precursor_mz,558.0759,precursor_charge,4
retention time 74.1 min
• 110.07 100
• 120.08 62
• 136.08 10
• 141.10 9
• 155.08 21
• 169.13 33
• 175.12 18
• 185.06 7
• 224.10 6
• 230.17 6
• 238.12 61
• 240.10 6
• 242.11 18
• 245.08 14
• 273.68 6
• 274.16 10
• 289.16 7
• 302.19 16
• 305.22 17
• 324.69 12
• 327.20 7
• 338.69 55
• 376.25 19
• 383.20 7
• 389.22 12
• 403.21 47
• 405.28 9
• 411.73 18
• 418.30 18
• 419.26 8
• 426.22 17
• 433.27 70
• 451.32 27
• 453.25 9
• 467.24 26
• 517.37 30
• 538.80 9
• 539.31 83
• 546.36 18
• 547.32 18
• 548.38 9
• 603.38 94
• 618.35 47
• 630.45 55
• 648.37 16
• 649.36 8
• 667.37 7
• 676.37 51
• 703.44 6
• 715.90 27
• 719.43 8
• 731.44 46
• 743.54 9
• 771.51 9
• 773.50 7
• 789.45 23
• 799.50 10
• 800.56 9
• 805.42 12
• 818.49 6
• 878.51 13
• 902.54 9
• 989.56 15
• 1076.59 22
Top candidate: (+304.21)-QIGPVPGSLSSLLHLHNR
How sure: 99%
Mods: a TMTpro tag on the N-terminus
Formula: C93[13C]7H166N28[15N]2O27
Theoretical neutral mass: 2228.2714 Da
Mass error: +1.4 ppm
Intensity explained: 43%
Bonds covered: 13 of 17
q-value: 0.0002
From protein: Cyclic AMP-responsive element-binding protein 5 (CREB5, Q02930)
Position in protein: 153-170
Protein's organism: Homo sapiens
Precursor neutral mass: 2228.274 Da
Residues the ladder does not order: P4-V5, G7-L9, H14-L15
Interpreted peaks:
• 110.07 100 "immonium H"
• 120.08 62 "n/a"
• 136.08 10 "n/a"
• 141.10 9 "n/a"
• 155.08 21 "int. GP"
• 169.13 33 "n/a"
• 175.12 18 "y1"
• 185.06 7 "n/a"
• 224.10 6 "int. PGS-H2O"
• 230.17 6 "n/a"
• 238.12 61 "n/a"
• 240.10 6 "n/a"
• 242.11 18 "int. PGS"
• 245.08 14 "n/a"
• 273.68 6 "n/a"
• 274.16 10 "n/a"
• 289.16 7 "y2"
• 302.19 16 "n/a"
• 305.22 17 "tag ion"
• 324.69 12 "n/a"
• 327.20 7 "n/a"
• 338.69 55 "y5^2+"
• 376.25 19 "n/a"
• 383.20 7 "n/a"
• 389.22 12 "n/a"
• 403.21 47 "n/a"
• 405.28 9 "a1"
• 411.73 18 "n/a"
• 418.30 18 "n/a"
• 419.26 8 "n/a"
• 426.22 17 "y3"
• 433.27 70 "b1"
• 451.32 27 "n/a"
• 453.25 9 "n/a"
• 467.24 26 "n/a"
• 517.37 30 "n/a"
• 538.80 9 "y9^2+"
• 539.31 83 "n/a"
• 546.36 18 "b2"
• 547.32 18 "n/a"
• 548.38 9 "n/a"
• 603.38 94 "b3"
• 618.35 47 "n/a"
• 630.45 55 "n/a"
• 648.37 16 "n/a"
• 649.36 8 "n/a"
• 667.37 7 "y12^2+"
• 676.37 51 "y5"
• 703.44 6 "n/a"
• 715.90 27 "y13^2+"
• 719.43 8 "n/a"
• 731.44 46 "n/a"
• 743.54 9 "n/a"
• 771.51 9 "a5"
• 773.50 7 "n/a"
• 789.45 23 "y6"
• 799.50 10 "b5"
• 800.56 9 "n/a"
• 805.42 12 "n/a"
• 818.49 6 "n/a"
• 878.51 13 "n/a"
• 902.54 9 "y7"
• 989.56 15 "y8"
• 1076.59 22 "y9"

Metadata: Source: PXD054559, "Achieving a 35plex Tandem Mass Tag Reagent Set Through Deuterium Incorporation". Taxon: Homo sapiens. The peptides come from proteins digested with trypsin. Tandem mass spectra were obtained by HCD.